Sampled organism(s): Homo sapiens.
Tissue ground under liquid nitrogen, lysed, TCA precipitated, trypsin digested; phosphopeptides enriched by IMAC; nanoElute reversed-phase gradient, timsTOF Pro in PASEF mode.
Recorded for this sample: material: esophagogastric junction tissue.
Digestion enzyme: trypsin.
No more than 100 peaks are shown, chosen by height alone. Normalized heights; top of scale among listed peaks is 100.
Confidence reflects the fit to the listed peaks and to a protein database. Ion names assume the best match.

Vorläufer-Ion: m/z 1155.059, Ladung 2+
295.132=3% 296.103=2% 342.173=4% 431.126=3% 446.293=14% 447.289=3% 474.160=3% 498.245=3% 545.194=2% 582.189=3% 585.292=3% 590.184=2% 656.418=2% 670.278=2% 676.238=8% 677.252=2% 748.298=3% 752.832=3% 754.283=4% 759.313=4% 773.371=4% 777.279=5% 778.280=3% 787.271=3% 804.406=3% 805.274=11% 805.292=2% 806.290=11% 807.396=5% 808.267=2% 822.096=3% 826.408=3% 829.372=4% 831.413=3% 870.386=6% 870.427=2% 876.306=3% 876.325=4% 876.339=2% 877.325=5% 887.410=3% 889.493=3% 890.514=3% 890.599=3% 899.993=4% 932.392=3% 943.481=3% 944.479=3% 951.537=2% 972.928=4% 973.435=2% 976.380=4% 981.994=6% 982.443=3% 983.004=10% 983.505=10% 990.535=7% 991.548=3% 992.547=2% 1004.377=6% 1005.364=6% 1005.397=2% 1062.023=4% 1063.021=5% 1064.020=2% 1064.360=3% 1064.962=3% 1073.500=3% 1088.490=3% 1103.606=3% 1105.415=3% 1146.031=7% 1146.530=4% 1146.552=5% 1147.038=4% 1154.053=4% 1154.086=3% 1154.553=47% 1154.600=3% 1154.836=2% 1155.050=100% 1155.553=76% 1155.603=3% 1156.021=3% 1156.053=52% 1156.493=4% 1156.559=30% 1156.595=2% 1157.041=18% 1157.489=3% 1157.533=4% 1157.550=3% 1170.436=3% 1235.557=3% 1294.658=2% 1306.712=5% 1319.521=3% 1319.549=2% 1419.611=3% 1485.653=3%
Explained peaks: 1155.050 is p^2, 1155.553 is p^2+i, 1156.053 is p^2+2i, 1156.559 is p^2+3i, 446.293 is y4, 676.238 is b6, 1146.031 is p-H2O^2, 990.535 is y9, 1004.377 is b9, 981.994 is y18^2, 1146.552 is p-NH3^2, 777.279 is a7, 877.325 is b8+i, 876.325 is b8, 976.380 is a9, 1062.023 is y19^2, 1147.038 is p-H2O^2+2i, 1146.530 is p-H2O^2+i, 778.280 is a7+i, 1103.606 is y10, 474.160 is int. DC(+57.02)PT, 1105.415 is b10, 787.271 is b7-H2O, 889.493 is y8, 1319.549 is b12, 545.194 is b5, 805.292 is b7
First choice: ADC(+57.02)PTMEAQTTLTTNDIVISK
How sure: 0.99
Modifications: carbamidomethylation on C3
Molecular formula: C95H161N25O37S2
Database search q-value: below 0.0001
Order not shown by the fragments: A1-D2, P4-T5, T14-I17, V18-K21